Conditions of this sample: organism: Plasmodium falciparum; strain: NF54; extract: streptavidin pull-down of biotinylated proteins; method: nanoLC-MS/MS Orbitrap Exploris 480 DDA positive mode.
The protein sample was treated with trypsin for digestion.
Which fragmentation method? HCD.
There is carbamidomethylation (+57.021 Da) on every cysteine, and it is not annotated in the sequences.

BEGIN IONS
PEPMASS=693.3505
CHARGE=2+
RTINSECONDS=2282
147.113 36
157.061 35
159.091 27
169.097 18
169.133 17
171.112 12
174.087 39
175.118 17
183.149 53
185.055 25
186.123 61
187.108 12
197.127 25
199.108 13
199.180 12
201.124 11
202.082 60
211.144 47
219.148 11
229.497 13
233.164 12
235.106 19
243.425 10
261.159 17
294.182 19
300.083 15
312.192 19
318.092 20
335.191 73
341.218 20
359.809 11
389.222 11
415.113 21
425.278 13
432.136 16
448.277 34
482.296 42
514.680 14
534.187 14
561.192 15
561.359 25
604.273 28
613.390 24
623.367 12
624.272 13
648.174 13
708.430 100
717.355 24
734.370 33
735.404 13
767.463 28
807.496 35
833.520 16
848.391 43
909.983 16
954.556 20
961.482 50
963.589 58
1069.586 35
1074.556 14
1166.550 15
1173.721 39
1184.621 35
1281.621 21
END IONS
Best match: NSDDFVFLLSTK
Conf.: 99%
Other candidates: none in contention
Modifications: none
Error: -0.7 ppm
Cleavages seen: 9 of 11
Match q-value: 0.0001
Neutral mass: 1384.686 Da
Residues the ladder does not order: N1-S2, S10-T11
Peak labels: y6 708.430, y3 335.191, b2 202.082, a2 174.087, y1 147.113, y7 807.496, y10 1184.621, y9 1069.586, y4 448.277, y5 561.359, b2-NH3 185.055, b4-NH3 415.113, y8 954.556, int. SDD 318.092, b4 432.136, b3-NH3 300.083, b5-H2O 561.192